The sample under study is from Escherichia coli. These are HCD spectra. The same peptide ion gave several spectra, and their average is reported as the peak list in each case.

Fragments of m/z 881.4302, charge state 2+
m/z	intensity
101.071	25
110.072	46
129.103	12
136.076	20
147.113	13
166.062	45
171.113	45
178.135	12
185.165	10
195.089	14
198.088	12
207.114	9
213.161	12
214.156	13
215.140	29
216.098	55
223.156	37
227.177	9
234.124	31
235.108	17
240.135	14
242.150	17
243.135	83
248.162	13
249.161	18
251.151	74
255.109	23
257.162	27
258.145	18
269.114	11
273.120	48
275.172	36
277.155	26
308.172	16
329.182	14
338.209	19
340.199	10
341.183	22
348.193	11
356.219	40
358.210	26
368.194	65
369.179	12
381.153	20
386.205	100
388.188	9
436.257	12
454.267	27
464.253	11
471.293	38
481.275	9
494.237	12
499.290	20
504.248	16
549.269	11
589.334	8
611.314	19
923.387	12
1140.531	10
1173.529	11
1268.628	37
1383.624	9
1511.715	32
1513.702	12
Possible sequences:
* LHGGEPANFLDVGGGATK with a sodium ion in place of a proton (+21.982 Da) (unlocalised)	fairly confident
Ion assignments:
| m/z | ion |
|---|---|
| 110.07 | imm H |
| 223.16 | a_2 |
| 251.15 | b_2 |
| 308.17 | b_3 |
| 341.18 | y_3 |
| 494.24 | b_5 |
| 611.31 | y_7 |
| 1268.63 | y_13 |
| 1511.72 | y_16 |